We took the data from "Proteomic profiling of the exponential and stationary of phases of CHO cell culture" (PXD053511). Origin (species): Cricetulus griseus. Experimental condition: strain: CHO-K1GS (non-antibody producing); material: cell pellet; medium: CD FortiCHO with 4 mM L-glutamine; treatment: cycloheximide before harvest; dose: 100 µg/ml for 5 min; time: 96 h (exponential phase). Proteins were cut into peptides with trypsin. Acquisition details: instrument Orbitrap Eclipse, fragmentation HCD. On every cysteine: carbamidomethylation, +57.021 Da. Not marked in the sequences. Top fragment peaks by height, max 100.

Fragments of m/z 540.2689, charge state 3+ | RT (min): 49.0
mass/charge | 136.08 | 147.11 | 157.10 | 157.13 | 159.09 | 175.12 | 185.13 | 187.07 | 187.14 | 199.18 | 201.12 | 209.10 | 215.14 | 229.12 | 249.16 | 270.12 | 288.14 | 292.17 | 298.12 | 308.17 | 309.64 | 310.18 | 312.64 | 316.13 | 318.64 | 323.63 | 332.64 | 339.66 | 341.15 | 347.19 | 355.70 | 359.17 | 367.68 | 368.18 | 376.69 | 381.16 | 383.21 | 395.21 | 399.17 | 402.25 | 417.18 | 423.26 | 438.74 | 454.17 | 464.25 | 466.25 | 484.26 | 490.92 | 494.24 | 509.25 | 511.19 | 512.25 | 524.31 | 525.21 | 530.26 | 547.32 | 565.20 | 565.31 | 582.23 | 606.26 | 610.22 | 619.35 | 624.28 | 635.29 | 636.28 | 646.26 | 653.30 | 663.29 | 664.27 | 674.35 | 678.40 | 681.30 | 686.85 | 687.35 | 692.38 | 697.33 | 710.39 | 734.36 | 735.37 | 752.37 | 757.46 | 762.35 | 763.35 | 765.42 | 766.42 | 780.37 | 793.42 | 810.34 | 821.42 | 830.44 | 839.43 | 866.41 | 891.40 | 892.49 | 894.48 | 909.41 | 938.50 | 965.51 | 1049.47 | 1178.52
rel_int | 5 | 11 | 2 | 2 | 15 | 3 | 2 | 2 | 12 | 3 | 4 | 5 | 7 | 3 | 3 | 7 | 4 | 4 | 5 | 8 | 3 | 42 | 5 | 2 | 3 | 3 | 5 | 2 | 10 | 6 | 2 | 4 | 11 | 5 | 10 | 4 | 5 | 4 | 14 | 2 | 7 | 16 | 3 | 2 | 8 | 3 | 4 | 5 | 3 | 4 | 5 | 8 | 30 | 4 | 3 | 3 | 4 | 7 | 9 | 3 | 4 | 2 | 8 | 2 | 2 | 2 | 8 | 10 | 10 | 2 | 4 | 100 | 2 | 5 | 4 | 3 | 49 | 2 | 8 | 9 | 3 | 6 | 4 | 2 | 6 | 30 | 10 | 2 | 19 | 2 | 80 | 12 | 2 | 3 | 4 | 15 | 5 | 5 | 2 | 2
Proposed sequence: VAHSNDGVEWTIYK (confident, 99%)
Mods: none; Formula: C73H107N19O23; Cleavages seen: 11 of 13; Observed mass: 1617.785 Da
Fragment ions: b7 at 681.30; y6 at 839.43; y5 at 710.39; y2 at 310.18; y4 at 524.31; b8 at 780.37; y6-18 at 821.42; y3 at 423.26; imm. W at 159.09; b9 at 909.41; EWT-18 internal at 399.17; TI-28 internal at 187.14; y1 at 147.11; b7-18 at 663.29; b7^2 at 341.15; b7-17 at 664.27; a8 at 752.37; b6 at 624.28; a7 at 653.30; b3 at 308.17; WT-18 internal at 270.12; TI internal at 215.14; EWT internal at 417.18; b8-18 at 762.35; y5-17^2 at 347.19; b7-17^2 at 332.64; imm. Y at 136.08; AH internal at 209.10; b6^2 at 312.64; y7 at 938.50; EW-18 internal at 298.12; WT internal at 288.14; b5 at 509.25; y2-18 at 292.17; VE-28 internal at 201.12; b8-17 at 763.35; b4 at 395.21; y5-18 at 692.38; b6-18 at 606.26; EWTI internal at 530.26; VE internal at 229.12; EW internal at 316.13; HSND internal at 454.17; y5^2 at 355.70; b9-18 at 891.40; GV internal at 157.10; b11-18 at 1178.52